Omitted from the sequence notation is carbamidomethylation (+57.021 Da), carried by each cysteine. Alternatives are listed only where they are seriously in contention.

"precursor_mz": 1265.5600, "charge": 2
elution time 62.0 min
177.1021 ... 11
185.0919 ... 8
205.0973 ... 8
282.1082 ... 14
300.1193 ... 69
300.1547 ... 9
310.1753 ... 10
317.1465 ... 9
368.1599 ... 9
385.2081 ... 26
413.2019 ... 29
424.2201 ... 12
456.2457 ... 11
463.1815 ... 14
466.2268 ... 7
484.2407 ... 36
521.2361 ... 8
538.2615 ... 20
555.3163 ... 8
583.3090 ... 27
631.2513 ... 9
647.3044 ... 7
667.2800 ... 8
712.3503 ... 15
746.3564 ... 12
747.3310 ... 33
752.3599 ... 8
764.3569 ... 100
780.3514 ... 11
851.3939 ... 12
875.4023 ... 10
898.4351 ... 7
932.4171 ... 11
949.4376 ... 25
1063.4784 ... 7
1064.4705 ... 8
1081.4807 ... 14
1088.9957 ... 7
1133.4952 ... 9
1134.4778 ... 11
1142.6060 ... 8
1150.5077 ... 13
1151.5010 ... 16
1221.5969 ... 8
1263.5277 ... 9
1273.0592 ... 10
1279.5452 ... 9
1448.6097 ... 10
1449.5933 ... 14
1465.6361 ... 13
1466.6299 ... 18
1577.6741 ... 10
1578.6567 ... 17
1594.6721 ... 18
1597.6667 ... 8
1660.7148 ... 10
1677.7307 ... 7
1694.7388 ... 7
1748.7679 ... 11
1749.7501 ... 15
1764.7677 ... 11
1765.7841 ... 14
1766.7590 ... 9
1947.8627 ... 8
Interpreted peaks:
y2	310.1753
y3	424.2201
y4	538.2615
y6	764.3569
y8	949.4376
y9	1063.4784
y10	1150.5077
y11	1279.5452
y12	1465.6361
y13	1594.6721
y15	1764.7677
y19 2+	1088.9957
b15	1766.7590
y4-NH3	521.2361
y6-NH3	747.3310
y8-NH3	932.4171
y10-NH3	1133.4952
y12-NH3	1448.6097
b15-H2O	1748.7679
b15-NH3	1749.7501
int. PS	185.0919
int. PSD-H2O	282.1082
int. PSD	300.1193
int. DIA	300.1547
int. PSDI	413.2019
int. YPSD	463.1815
int. PSDIA	484.2407
int. PSDIAV	583.3090
y10 isotope	1151.5010
y12 isotope	1466.6299
y15 isotope	1765.7841
Top hit: [+43.0058]-FYPSDIAVEWESNGQPENNYK
Assignment confidence: 0.99
Elemental formula: C113H156N28O39 | Calculated monoisotopic mass: 2529.1084 Da | Precursor error: -1.2 ppm | Explained intensity: 64% | Bonds covered: 12 of 20

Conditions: Source organism: Homo sapiens. Recorded for this sample: material: serum antibodies; extract: desmoglein affinity column unbound fraction; method: LC-MS/MS, Q Exactive Plus. Acquired with HCD fragmentation.